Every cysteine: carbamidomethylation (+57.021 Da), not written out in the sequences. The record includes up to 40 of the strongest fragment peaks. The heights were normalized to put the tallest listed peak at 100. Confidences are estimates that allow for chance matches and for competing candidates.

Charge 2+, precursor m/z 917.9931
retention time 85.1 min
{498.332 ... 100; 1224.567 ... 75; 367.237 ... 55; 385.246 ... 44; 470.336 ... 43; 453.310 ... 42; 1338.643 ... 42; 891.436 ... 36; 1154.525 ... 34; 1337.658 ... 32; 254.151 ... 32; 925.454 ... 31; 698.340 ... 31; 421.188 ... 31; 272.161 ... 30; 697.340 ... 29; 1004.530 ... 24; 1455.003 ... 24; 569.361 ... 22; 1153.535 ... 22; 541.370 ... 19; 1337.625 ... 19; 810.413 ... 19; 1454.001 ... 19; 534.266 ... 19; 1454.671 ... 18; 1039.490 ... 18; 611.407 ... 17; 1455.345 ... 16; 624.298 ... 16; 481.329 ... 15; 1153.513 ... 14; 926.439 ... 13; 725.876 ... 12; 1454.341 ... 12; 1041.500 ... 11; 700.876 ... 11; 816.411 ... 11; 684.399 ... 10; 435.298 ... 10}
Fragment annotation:
421.188  y3
534.266  y4
697.340  y5
810.413  y6
925.454  y7
1039.490  y8
1153.535  y9
1224.567  y10
1337.658  y11
725.876  y12++
272.161  b3
385.246  b4
498.332  b5
611.407  b6
254.151  b3-H2O
367.237  b4-H2O
470.336  a5
Potential peptides:
#1 AISLLIANNDLYIMDR (almost certain, 99%)
Modified residues: none
Molecular formula: C81H135N21O25S
Calculated monoisotopic mass: 1833.9659 Da
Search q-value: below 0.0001
Measured neutral mass: 1833.972 Da
Order not shown by the fragments: A1-S3, M14-R16

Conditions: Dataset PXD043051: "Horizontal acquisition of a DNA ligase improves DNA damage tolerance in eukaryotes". The sample was taken from Adineta vaga. Sample conditions: material: whole animal soluble protein extract. The protein sample was treated with trypsin for digestion. The experiment used timsTOF Pro as its mass spectrometer.